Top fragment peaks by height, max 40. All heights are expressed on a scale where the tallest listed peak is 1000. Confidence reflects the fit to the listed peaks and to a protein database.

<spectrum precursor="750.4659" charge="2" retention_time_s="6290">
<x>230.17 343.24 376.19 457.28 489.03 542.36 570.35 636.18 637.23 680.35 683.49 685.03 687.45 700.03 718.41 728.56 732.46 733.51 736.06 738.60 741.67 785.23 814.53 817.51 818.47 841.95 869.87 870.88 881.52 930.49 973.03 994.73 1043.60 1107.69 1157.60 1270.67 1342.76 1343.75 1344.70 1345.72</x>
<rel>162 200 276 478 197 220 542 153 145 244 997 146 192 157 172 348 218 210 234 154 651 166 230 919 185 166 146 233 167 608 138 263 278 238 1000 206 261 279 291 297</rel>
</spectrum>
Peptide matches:
1. [TMT6plex]-LNILPTLISMR	almost certain, 99%
Mods: a TMT 6/10/11-plex tag on the N-terminus | Theoretical neutral mass: 1498.9108 Da | Mass error: +4.3 ppm | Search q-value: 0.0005 | Taxon: Mus musculus | Precursor neutral mass: 1498.917 Da
Peak assignments:
- 817.51: y7+
- 930.49: y8+
- 1043.60: y9+
- 1157.60: y10+
- 343.24: b1+
- 457.28: b2+
- 570.35: b3+
- 683.49: b4+
- 881.52: b6+
- 994.73: b7+
- 1107.69: b8+
- 376.19: y3-NH3+
- 542.36: a3+
- 741.67: precursor-H2O++
- 818.47: y7+ 13C

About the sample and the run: The sample analysed here came from Mus musculus. Protein digestion was performed with trypsin. Instrument = LTQ Orbitrap Velos; fragmentation = CID. Fragment tolerance: 0.5 m/z.